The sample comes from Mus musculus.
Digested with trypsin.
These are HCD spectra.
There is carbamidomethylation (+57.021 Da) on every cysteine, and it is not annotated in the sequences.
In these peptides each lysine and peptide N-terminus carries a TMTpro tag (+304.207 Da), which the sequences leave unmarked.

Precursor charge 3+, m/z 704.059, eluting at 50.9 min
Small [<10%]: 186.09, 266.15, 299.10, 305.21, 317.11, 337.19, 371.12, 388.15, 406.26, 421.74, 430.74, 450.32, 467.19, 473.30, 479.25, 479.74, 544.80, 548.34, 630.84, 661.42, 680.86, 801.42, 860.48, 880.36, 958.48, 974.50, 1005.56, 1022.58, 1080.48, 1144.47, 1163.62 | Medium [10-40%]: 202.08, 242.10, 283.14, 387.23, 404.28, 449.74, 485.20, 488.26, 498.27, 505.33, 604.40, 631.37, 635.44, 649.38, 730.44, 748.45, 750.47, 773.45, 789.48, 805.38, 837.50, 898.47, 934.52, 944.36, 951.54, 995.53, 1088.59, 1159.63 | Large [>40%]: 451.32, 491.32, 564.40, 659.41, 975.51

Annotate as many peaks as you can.
186.09 = int(AN); 202.08 = int(NS); 283.14 = int(PAN); 299.10 = int(NSD-H2O); 305.21 = cleaved tag; 317.11 = int(NSD); 388.15 = int(ANSD); 404.28 = b1; 451.32 = y1; 473.30 = b2-H2O; 485.20 = int(PANSD); 491.32 = b2; 564.40 = y2; 635.44 = y3; 659.41 = b4; 750.47 = y4; 773.45 = b5; 801.42 = y13-H2O^2; 837.50 = y5; 860.48 = b6; 934.52 = y6-NH3; 951.54 = y6; 958.48 = b7-NH3; 975.51 = b7; 1005.56 = y7-NH3; 1022.58 = y7; 1088.59 = b8; 1159.63 = b9

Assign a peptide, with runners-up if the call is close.
1) VSPANSDLANSDALK | 0.99

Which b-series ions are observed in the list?
b1, b2, b4, b5, b6, b7, b8 and b9.